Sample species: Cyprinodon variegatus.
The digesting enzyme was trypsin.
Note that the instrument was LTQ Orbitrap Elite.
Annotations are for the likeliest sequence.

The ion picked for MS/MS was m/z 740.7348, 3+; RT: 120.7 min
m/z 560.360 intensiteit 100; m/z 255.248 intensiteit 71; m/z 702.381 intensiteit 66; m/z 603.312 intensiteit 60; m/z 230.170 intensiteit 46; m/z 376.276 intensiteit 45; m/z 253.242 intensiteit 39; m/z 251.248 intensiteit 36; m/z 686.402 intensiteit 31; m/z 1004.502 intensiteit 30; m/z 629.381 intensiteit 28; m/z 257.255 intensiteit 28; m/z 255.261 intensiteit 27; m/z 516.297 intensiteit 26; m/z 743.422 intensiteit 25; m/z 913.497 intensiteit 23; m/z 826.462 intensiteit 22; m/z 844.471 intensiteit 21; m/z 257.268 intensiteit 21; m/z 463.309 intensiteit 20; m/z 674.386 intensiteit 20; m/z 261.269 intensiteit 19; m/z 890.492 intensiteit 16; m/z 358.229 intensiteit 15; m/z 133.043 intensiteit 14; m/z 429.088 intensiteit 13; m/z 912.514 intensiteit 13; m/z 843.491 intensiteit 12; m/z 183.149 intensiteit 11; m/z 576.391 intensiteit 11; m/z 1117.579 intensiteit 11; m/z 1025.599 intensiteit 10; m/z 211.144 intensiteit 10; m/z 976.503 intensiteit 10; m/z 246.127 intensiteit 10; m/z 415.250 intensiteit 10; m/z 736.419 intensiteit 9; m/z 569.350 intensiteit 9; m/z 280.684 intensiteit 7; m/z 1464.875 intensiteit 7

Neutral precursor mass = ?
Neutral mass = 3 × (m/z − 1.00728) = 2219.183 Da.

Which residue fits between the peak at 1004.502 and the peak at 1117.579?
Gap of 113.077 observed, consistent with residue mass 113.084 for leucine or isoleucine (L/I).

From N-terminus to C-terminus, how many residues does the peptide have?
It has 17 residues.

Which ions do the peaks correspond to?
y1	376.276
y2	463.309
y3	560.360
y3++	280.684
y6	890.492
b2	415.250
b3	516.297
b4	629.381
b5	686.402
b6	743.422
b7	844.471
b8	1004.502
b9	1117.579
b7-H2O	826.462
a8	976.503
immonium C(cam)	133.043
intact tag	230.170

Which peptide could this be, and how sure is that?
[TMT6plex]-NATLGGTC[Carbamidomethyl]LNVGC[Carbamidomethyl]IPSK[TMT6plex]
Confidence in the match: 0.99
Next best: none close
Probable co-eluting peptide: [TMT6plex]-QMNVPIIQNSQC[Carbamidomethyl]SLK[TMT6plex] [z=3] - y3 576.391, b3 603.312, b4 702.381, y4 736.419, b6 912.514, b7 1025.599